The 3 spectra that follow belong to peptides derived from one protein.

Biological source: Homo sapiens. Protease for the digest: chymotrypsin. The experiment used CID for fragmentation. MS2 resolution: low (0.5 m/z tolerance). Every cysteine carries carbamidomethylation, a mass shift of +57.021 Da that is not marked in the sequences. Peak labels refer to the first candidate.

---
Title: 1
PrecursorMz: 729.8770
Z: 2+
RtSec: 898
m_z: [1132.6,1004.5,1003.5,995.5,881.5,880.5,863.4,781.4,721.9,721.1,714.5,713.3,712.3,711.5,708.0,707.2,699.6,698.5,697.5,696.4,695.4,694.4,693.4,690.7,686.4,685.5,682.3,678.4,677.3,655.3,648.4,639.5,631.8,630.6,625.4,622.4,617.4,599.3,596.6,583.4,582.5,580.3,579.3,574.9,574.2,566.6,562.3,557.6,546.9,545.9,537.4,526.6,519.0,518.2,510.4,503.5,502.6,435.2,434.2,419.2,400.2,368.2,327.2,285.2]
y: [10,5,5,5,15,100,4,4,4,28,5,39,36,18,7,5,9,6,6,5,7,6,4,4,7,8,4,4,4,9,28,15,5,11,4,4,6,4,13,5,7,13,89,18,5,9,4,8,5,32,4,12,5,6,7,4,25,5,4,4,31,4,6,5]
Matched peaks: y(5)+ at 625.4 | y(6)+ +R at 781.4 | y(7)+ +V at 880.5 | y(8)+ +D at 995.5 | y(9)+ +H at 1132.6 | b(3)+ +VAR at 327.2 | b(5)+ +HD at 579.3 | b(10)++ at 574.9 | b(11)++ +E at 639.5 | y(7)-NH3+ at 863.4 | b(5)-NH3+ at 562.3 | b(9)-NH3+ at 1003.5 | prec-H2O++ at 721.1 | b(5)+ iso1 at 580.3 | y(7)+ iso1 at 881.5
Possible identities:
- VARHDVREGKEY (high)

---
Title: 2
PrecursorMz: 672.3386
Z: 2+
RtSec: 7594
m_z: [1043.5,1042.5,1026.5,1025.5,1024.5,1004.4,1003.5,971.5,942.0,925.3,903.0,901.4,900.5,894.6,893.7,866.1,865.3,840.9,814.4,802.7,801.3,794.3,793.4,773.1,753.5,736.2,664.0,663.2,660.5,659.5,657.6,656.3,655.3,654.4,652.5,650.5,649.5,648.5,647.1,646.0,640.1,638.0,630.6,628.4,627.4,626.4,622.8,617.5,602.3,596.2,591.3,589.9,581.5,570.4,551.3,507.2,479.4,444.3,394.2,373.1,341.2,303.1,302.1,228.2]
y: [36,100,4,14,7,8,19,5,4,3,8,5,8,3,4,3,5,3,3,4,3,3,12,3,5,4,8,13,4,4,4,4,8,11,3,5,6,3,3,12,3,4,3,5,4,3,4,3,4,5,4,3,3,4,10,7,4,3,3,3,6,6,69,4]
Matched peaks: y(2)+ +PW at 302.1 | y(3)+ +A at 373.1 | y(4)+ +A at 444.3 | y(5)+ +M[Oxidation] at 591.3 | y(7)+ +DS at 793.4 | y(9)+ +PL at 1003.5 | b(2)+ +IN at 228.2 | b(3)+ +L at 341.2 | b(5)+ +PL at 551.3 | b(7)+ +DS at 753.5 | b(8)+ +M[Oxidation] at 900.5 | b(9)+ +A at 971.5 | b(10)+ +A at 1042.5 | b(10)-H2O+ at 1024.5 | b(10)-NH3+ at 1025.5 | prec-H2O++ at 663.2 | y(7)+ iso1 at 794.3 | b(8)+ iso1 at 901.4 | y(9)+ iso1 at 1004.4 | b(10)-NH3+ iso1 at 1026.5 | b(10)+ iso1 at 1043.5
Possible identities:
- INLPLDSM[Oxidation]AAPW (high)

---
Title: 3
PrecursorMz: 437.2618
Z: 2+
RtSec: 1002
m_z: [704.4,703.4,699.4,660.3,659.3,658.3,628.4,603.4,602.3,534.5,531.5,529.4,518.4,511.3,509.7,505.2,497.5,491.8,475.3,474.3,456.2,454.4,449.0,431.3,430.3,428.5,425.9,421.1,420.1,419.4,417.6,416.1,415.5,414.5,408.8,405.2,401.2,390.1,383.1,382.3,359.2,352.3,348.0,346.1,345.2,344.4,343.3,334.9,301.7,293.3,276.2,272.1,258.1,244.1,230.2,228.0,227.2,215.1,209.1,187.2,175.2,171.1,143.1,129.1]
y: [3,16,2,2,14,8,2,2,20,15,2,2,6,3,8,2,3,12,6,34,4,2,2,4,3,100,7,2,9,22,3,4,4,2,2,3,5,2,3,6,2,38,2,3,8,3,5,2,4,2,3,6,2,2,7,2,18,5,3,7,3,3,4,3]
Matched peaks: y(1)+ +R at 175.2 | y(3)+ +VA at 345.2 | y(4)+ +E at 474.3 | y(5)+ +K at 602.3 | y(6)+ +T at 703.4 | y(6)++ at 352.3 | b(2)+ +GL at 171.1 | b(3)+ +T at 272.1 | b(6)+ +KEV at 628.4 | b(7)+ +A at 699.4 | y(4)-H2O+ at 456.2 | b(4)-H2O+ at 382.3 | b(5)-H2O+ at 511.3 | a(2)+ at 143.1 | prec-H2O++ at 428.5 | y(4)+ iso1 at 475.3 | y(5)+ iso1 at 603.4 | y(6)+ iso1 at 704.4
Possible identities:
- GLTKEVAR (high)

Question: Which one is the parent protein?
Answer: N-acetylmuramoyl-L-alanine amidase (PGLYRP2, Q96PD5).

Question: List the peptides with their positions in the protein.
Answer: GLTKEVAR (92-99), VARHDVREGKEY (97-108), INLPLDSMAAPW (138-149).

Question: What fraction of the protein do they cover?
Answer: Together they cover 29 out of 576 residues (5%).